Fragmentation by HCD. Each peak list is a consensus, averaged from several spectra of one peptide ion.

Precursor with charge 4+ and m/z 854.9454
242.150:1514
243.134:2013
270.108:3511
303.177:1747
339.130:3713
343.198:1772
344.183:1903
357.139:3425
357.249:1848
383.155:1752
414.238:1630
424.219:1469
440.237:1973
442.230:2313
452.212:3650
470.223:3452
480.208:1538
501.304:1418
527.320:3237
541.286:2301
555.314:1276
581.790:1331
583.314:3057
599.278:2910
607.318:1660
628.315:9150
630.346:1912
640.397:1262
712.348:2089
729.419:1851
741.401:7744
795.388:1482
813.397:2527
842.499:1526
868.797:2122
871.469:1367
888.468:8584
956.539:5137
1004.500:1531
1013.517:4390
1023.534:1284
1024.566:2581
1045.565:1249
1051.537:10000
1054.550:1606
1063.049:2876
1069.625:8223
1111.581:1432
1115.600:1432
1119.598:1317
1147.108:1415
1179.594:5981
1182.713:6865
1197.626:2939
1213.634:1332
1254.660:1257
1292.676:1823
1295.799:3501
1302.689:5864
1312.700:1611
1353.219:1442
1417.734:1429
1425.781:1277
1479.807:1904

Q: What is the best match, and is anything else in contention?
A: PDGSIIETPITANFREGLNVLQYFISTHGAR
ID confidence: 0.99
Next best: none in contention

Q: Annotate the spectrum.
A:
ion	m/z
y9+	1051.537
y6+	628.315
y8+	888.468
y7+	741.401
y10+	1179.594
y23++	1302.689
b19++	1013.517
b4-H2O+	339.130
b5-H2O+	452.212
b3+	270.108
b5+	470.223
b4+	357.139
b6+	583.314
y21++	1197.626
b20++	1063.049
b8+	813.397
a5+	442.230
y5+	541.286
y23+++	868.797
b7+	712.348
internal IE	243.134
y4+	440.237
internal IET	344.183
y11+	1292.676
y3+	303.177
y18++	1054.550
b19-H2O++	1004.500
internal LQ	242.150
b8-H2O+	795.388
internal YFI	424.219
y24++	1353.219
y19++	1111.581
y25++	1417.734
y20++	1147.108
y10-NH3++	581.790
b21++	1119.598
b10+	1023.534
a6+	555.314
y18-H2O++	1045.565

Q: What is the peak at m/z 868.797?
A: That's y23+++ at m/z 868.797, in other words the last 23 residues (PITANFREGLNVLQYFISTHGAR), charge 3+.

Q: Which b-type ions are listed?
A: b3, b4, b5, b6, b7, b8, b10, b19, b20 and b21.

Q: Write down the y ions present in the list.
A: y3, y4, y5, y6, y7, y8, y9, y10, y11, y18, y19, y20, y21, y23, y24 and y25.